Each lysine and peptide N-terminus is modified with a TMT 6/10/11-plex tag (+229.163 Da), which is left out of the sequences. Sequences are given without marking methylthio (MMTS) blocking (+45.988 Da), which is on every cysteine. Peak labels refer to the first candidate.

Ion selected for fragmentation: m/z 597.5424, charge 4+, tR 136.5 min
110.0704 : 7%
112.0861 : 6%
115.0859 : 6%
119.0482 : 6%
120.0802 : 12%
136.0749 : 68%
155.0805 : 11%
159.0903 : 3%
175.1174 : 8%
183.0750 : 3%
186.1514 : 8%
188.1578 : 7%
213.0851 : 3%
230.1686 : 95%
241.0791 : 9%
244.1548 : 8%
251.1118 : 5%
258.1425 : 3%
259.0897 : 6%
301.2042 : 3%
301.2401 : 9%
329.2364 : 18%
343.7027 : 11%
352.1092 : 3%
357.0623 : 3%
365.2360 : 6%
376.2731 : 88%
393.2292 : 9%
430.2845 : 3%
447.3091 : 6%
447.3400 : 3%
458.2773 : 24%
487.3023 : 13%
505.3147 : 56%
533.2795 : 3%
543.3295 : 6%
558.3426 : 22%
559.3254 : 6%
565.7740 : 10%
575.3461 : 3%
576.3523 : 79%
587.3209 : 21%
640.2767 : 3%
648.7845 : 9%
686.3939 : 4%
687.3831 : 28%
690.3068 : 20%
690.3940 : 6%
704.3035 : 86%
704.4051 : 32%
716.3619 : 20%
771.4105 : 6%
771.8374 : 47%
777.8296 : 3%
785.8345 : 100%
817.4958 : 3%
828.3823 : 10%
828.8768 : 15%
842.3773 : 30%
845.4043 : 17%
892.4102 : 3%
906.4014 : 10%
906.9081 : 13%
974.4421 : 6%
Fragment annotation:
785.8345: b10^2
230.1686: whole tag
376.2731: y1
704.3035: b9^2
576.3523: y3
136.0749: imm. Y
505.3147: y2
704.4051: y4
842.3773: b11^2
687.3831: y4-17
458.2773: b2
558.3426: y3-18
587.3209: b3
716.3619: b4
329.2364: b1
845.4043: b5
487.3023: y2-18
906.9081: b12^2+i
343.7027: y4-18^2
565.7740: b7^2
906.4014: b12^2
301.2401: a1
241.0791: int(EE-18)
244.1548: y2-18^2
112.0861: imm. R-17
259.0897: int(EE)
974.4421: b6
559.3254: a3
686.3939: y4-18
430.2845: a2
640.2767: b8^2
892.4102: y12-17^2
817.4958: y5
Peptide candidates:
#1 VEEEEERCQYLQAEK: 99%
Modifications: only the fixed ones; Theoretical neutral mass: 2386.1550 Da; Error: -6.1 ppm; Share of listed intensity explained: 79%; Observed mass: 2386.140 Da

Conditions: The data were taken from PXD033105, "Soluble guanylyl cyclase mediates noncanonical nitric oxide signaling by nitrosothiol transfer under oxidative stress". Organisms in this study: Mus musculus and Rattus norvegicus. enzyme=trypsin. Measurements were performed with Q Exactive HF as the instrument.